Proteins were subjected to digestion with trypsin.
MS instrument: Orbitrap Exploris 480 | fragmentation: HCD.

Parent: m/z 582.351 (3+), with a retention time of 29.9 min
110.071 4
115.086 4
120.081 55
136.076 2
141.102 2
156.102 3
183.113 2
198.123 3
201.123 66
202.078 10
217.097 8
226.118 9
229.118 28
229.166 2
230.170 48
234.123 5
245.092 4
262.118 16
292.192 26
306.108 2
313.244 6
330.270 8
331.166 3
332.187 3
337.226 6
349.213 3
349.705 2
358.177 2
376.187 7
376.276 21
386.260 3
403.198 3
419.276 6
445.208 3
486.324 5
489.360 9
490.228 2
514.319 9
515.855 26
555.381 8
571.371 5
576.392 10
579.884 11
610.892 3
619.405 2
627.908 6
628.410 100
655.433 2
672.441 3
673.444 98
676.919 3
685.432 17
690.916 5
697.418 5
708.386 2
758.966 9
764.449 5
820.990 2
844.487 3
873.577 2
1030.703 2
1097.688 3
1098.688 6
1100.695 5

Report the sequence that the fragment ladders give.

The uncharged mass of the precursor at m/z 582.351 (3+) is 1744.031 Da.

y ions: C-terminus first, starting mass water plus a proton (19.018):
y1 376.276: +357.258 = K(+229.16)
y2 489.360: +113.084 = L/I
y3 576.392: +87.032 = S
y4 673.444: +97.052 = P
y5 1030.703: +357.259 = K(+229.16)
Subtracting the last y ion from MH+: 714.34 = a gap, not read here

We read the b series from the N-terminus, starting from a proton (1.007):
b2 229.118: +228.111 = possibly D + L/I, or E + V, or M + P (order not shown)
b3 376.187: +147.069 = F
b4 490.228: +114.041 = N

Between the cleavages of b 490.228 and y 1030.703, by the precursor mass: 225.11 = possibly P + Q (order not shown)

From these steps alone: (228.111 Da)FN(225.11 Da)K[+229.1629]PSLK[+229.1629]. Leu and Ile weigh the same, so both are written L.

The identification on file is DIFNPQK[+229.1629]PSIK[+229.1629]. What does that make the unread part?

228.111 Da is DI, whose residues add up to 228.111.
225.11 Da is PQ, whose residues add up to 225.111.
Its calculated mass is 1744.029 Da, and the precursor gives 1744.031.

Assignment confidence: 99%
Peaks accounted for:
F immonium	120.081
PQ-28 internal	198.123
a2	201.123
PQ internal	226.118
b2	229.118
cleaved tag	230.170
FN-28 internal	234.123
FN internal	262.118
y4(2+)	337.226
b3-18	358.177
b3	376.187
y1	376.276
QK[+229.1629] internal	486.324
y2	489.360
b4	490.228
y5(2+)	515.855
y6-17(2+)	571.371
y3	576.392
y6(2+)	579.884
y7-18(2+)	619.405
y7(2+)	628.410
y4-18	655.433
y4	673.444
y8-17(2+)	676.919
y8(2+)	685.432
NPQK[+229.1629] internal	697.418
y9(2+)	758.966
y5	1030.703